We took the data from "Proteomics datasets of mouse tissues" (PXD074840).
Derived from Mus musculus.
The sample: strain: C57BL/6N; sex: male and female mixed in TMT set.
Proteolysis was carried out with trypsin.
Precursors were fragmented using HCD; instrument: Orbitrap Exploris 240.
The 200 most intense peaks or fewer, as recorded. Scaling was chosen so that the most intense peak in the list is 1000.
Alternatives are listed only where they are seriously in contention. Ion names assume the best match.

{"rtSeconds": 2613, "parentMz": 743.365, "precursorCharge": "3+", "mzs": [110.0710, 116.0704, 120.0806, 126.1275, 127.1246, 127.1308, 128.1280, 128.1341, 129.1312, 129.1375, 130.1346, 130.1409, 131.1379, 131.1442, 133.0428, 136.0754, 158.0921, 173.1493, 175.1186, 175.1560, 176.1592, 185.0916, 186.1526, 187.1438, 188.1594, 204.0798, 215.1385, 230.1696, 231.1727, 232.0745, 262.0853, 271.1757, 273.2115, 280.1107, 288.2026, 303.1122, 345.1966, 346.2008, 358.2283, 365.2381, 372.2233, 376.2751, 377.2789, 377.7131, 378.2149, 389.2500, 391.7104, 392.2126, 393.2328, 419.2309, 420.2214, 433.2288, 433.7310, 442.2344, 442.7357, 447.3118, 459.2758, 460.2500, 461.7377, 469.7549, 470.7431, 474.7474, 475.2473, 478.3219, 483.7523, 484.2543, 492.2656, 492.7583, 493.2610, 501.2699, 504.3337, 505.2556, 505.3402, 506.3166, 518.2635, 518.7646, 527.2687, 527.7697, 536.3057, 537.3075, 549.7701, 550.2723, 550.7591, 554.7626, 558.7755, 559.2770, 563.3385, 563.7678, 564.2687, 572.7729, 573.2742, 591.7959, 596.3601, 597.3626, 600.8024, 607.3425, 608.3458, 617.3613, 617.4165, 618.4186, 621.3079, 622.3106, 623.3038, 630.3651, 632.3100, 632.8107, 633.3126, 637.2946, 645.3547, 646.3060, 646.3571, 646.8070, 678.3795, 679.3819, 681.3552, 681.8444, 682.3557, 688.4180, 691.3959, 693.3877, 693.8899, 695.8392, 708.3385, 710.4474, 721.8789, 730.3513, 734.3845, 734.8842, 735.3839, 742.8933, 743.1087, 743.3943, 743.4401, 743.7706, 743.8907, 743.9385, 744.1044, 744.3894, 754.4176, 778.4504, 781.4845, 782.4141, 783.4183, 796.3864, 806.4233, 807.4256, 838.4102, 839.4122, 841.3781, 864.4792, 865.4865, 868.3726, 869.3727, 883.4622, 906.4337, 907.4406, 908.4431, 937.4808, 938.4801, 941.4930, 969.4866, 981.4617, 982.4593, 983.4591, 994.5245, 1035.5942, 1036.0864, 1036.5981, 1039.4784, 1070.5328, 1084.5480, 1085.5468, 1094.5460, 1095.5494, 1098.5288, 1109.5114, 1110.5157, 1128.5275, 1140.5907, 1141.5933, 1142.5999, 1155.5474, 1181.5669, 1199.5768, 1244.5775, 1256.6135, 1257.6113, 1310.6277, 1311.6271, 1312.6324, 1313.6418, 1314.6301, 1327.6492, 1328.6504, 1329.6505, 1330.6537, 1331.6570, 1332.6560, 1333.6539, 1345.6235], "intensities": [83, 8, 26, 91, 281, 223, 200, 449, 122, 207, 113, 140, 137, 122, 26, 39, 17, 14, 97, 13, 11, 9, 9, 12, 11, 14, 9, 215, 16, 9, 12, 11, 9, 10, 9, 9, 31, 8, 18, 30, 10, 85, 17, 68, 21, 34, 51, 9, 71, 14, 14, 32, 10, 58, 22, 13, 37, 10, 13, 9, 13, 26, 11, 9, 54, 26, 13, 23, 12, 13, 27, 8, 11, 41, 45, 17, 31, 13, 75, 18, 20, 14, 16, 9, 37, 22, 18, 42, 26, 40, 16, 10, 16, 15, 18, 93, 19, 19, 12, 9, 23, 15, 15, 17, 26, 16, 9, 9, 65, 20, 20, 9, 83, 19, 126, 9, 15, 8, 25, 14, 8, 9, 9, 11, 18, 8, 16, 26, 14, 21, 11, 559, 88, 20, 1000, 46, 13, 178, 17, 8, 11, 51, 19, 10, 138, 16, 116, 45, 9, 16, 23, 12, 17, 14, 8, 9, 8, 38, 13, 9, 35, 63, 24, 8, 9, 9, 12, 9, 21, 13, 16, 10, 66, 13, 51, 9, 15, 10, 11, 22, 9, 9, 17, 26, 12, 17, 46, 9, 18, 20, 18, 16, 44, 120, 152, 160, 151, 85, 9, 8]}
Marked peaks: 376.2751 is y1 +K[TMT6plex]; 536.3057 is y2 +C[Carbamidomethyl]; 607.3425 is y3 +A; 678.3795 is y4 +A; 838.4102 is y5 +C[Carbamidomethyl]; 937.4808 is y6 +V; 1084.5480 is y7 +F; 1244.5775 is y8 +C[Carbamidomethyl]; 1345.6235 is y9 +T; 358.2283 is b1 +[TMT6plex]-Q; 459.2758 is b2 +T; 645.3547 is b3 +W; 782.4141 is b4 +H; 391.7104 is b4^2; 883.4622 is b5 +T; 442.2344 is b5^2; 492.7583 is b6^2 +T; 572.7729 is b7^2 +C[Carbamidomethyl]; 646.3060 is b8^2 +F; 695.8392 is b9^2 +V; 433.2288 is b5-H2O^2; 483.7523 is b6-H2O^2; 563.7678 is b7-H2O^2; 617.3613 is a3; 754.4176 is a4; 303.1122 is int(C[Carbamidomethyl]AA); 110.0710 is immonium H; 120.0806 is immonium F; 133.0428 is immonium C(cam); 230.1696 is tag ion; 126.1275 is tag reporter; 127.1246 is tag reporter; 127.1308 is tag reporter; 128.1280 is tag reporter; 128.1341 is tag reporter; 129.1312 is tag reporter; 129.1375 is tag reporter; 130.1346 is tag reporter; 130.1409 is tag reporter; 131.1379 is tag reporter; 131.1442 is tag reporter; 231.1727 is tag ion M+1; 377.2789 is y1 M+1; 392.2126 is b4^2 M+1; 433.7310 is b5-H2O^2 M+1; 442.7357 is b5^2 M+1; 484.2543 is b6-H2O^2 M+1; 493.2610 is b6^2 M+1; 537.3075 is y2 M+1; 564.2687 is b7-H2O^2 M+1; 573.2742 is b7^2 M+1; 608.3458 is y3 M+1; 646.3571 is b3 M+1; 646.8070 is b8^2 M+1; 679.3819 is y4 M+1; 783.4183 is b4 M+1; 839.4122 is y5 M+1; 938.4801 is y6 M+1; 1085.5468 is y7 M+1
Match: [TMT6plex]-QTWHTTC[Carbamidomethyl]FVC[Carbamidomethyl]AAC[Carbamidomethyl]K[TMT6plex] (confidence 0.99)
Modified residues: a TMT 6/10/11-plex tag on the N-terminus, carbamidomethylation on C7, carbamidomethylation on C10, carbamidomethylation on C13 and a TMT 6/10/11-plex tag on K14
Elemental formula: C91[13C]8H152N24[15N]2O26S3
Matched intensity: 43%
Bond coverage: 13 of 13
Source protein: LIM domain-binding protein 3 (Ldb3, Q9JKS4)
Protein's organism: Mus musculus
Precursor neutral mass: 2227.073 Da
Residues the ladder does not order: none
Probable co-eluting peptide: [TMT6plex]-YLGQDYETLR, charge 2, m/z 743.89; its peaks: 175.1186 is y1; 288.2026 is y2; 389.2500 is y3; 506.3166 is b2; 563.3385 is b3; 681.3552 is y5; 691.3959 is b4; 796.3864 is y6; 806.4233 is b5; 969.4866 is b6; 981.4617 is y8; 1094.5460 is y9; 1098.5288 is b7; 1199.5768 is b8